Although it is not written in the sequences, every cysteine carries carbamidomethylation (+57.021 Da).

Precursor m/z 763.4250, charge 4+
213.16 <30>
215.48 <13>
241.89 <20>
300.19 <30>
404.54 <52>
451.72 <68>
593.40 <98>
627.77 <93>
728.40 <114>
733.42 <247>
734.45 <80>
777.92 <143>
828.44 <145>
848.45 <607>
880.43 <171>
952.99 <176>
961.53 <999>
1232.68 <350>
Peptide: VLVPIAPELLAFDPNTGAGTIIDSGTVITR
Probability correct: 60%
Observed mass: 3049.671 Da
Fragment ions:
213.16 <30> (b2)
215.48 <13> (unassigned)
241.89 <20> (unassigned)
300.19 <30> (unassigned)
404.54 <52> (unassigned)
451.72 <68> (unassigned)
593.40 <98> (b6)
627.77 <93> (unassigned)
728.40 <114> (unassigned)
733.42 <247> (y7)
734.45 <80> (unassigned)
777.92 <143> (unassigned)
828.44 <145> (y17-NH3^2+)
848.45 <607> (y8)
880.43 <171> (unassigned)
952.99 <176> (unassigned)
961.53 <999> (y9)
1232.68 <350> (y12)

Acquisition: enzyme=trypsin. The instrument used was Q Exactive.